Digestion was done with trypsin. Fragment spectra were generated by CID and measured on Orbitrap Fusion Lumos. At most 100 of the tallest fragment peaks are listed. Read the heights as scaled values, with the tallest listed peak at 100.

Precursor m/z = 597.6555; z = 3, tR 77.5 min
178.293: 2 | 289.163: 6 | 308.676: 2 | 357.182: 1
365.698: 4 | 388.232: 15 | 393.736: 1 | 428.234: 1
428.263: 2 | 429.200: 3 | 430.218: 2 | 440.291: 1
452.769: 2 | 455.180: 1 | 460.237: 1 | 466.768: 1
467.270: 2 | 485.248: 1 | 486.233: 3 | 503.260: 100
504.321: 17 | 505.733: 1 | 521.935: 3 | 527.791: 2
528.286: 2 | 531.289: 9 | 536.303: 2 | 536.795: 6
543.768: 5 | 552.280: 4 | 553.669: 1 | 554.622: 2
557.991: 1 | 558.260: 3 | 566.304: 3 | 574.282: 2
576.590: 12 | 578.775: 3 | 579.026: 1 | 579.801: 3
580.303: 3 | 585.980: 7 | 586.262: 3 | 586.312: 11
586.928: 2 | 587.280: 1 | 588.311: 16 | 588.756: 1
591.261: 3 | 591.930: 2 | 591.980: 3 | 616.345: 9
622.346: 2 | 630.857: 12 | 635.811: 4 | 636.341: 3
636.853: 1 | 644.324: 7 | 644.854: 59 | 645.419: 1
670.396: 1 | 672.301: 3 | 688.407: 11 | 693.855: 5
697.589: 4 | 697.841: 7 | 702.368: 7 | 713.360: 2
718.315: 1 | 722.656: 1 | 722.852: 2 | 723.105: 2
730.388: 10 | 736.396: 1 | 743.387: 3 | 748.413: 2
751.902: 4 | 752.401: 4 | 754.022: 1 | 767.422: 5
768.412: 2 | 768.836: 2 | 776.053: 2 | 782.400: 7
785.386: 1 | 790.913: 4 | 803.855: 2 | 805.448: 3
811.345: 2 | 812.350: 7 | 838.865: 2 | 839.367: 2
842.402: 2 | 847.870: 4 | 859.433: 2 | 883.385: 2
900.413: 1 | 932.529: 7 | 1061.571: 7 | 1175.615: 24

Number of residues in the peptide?
The peptide has 16 residues.

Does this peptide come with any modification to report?
No modifications to list.

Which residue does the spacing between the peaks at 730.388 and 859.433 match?
The separation is 129.045, consistent with glutamate (E) at residue mass 129.043.

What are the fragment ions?
y2 (289.163), y3 (388.232), y4 (503.260), y5 (616.345), y5++ (308.676), y6 (730.388), y6++ (365.698), y7 (859.433), y7++ (430.218), y9++ (552.280), y11++ (644.324), y12++ (693.855), y14++ (790.913), b5 (504.321), b7 (688.407), b9 (932.529), b10 (1061.571), b11 (1175.615), y4-H2O (485.248), y4-NH3 (486.233), y6-NH3 (713.360), y6-NH3++ (357.182), y7-NH3 (842.402), y9-NH3++ (543.768), y10-NH3++ (587.280), y11-NH3++ (635.811), y14-NH3++ (782.400), b7-H2O (670.396), prec-NH3+++ (591.980), internal PSPFE (558.260), internal PSPFEN (672.301)

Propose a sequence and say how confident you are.
LPPPVPSPFENIDVNR
Assignment confidence: confident, 98%
Close rivals: none found

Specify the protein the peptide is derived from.
Centrosomal protein of 295 kDa (Cep295, Q8BQ48), residues 166 to 181.

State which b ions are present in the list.
b5, b7, b9, b10 and b11.

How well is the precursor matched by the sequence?
Calculated m/z 597.6527 implies an error of +4.7 ppm.

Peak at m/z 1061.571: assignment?
Identity of m/z 1061.571: b10 - the first 10 residues (LPPPVPSPFE), charge 1+.